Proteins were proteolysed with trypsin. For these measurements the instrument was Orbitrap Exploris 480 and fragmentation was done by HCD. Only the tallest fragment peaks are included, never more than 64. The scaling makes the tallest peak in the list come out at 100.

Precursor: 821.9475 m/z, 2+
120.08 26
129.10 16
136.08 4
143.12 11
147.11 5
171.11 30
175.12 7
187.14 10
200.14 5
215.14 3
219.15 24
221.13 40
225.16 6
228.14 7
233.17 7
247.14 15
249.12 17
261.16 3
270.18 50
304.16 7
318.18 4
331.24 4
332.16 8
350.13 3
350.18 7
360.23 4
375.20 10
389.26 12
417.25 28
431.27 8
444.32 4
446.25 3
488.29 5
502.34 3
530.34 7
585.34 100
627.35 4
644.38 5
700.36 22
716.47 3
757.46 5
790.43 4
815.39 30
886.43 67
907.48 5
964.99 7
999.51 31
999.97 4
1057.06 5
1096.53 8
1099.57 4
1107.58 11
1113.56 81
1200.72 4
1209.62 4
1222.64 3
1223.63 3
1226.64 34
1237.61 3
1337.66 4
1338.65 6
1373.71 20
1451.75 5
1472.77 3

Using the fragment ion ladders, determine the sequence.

The precursor appears at m/z 821.9475 with charge 2+; its neutral mass is 1641.880 Da.

Starting from water plus a proton (19.018), the y series reads from the C-terminus:
y1 175.12: +156.10 = R
y2 304.16: +129.04 = E
y4 488.29: +184.13 = a gap consistent with A + L/I
y5 585.34: +97.05 = P
y6 700.36: +115.02 = D
y7 815.39: +115.03 = D
y8 886.43: +71.04 = A
y9 999.51: +113.08 = L/I
y10 1113.56: +114.05 = N
y12 1373.71: +260.15 = a gap consistent with F + L/I
y13 1472.77: +99.06 = V
The gap from the last y ion to the whole peptide (MH+) is 170.12, which corresponds to a gap consistent with A + V, or G + L/I

Reading the b ions from the N-terminus, with a proton (1.007) as the start:
b2 171.11: +170.10 = a gap consistent with A + V, or G + L/I
b3 270.18: +99.07 = V
b4 417.25: +147.07 = F
b5 530.34: +113.09 = L/I
b6 644.38: +114.04 = N
b7 757.46: +113.08 = L/I
b(n) 1226.64: +469.18 = a gap, left open
Beyond the last b ion, up to the whole peptide (MH+, less water): 398.24 = a gap, left open

The complement of y 488.29 lies 71.04 from b 1226.64: A
The complement of y 304.16 lies 113.09 from b 1226.64: L/I

These steps get as far as [170.10]VFLNLADDPALER, leaving the gaps open. Mass does not tell L from I, so L stands for either.

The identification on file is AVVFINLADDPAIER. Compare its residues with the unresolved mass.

AV weighs 170.106, for the gap of 170.10.
Total: 1641.873 Da calculated, 1641.880 Da from the precursor.

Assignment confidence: confident
Explained peaks:
- 120.08: imm F
- 143.12: a2
- 171.11: b2
- 175.12: y1
- 200.14: internal-IN-CO
- 219.15: internal-VF-CO
- 228.14: internal-IN
- 233.17: internal-FI-CO
- 247.14: internal-VF
- 261.16: internal-FI
- 270.18: b3
- 304.16: y2
- 360.23: internal-VFI
- 375.20: internal-FIN
- 389.26: a4
- 417.25: b4
- 488.29: y4
- 502.34: a5
- 530.34: b5
- 585.34: y5
- 627.35: b6-NH3
- 644.38: b6
- 700.36: y6
- 757.46: b7
- 815.39: y7
- 886.43: y8
- 999.51: y9
- 1096.53: y10-NH3
- 1113.56: y10
- 1209.62: b12-NH3
- 1226.64: b12
- 1373.71: y12
- 1451.75: b14-NH3
- 1472.77: y13
Probably mixed in: TFTIADYAKLDFDEDSGKIALK/3 at m/z 821.09, with y1 147.11, b2 249.12, y3 331.24, y4 444.32, y7 716.47, y11 1222.64, y12 1337.66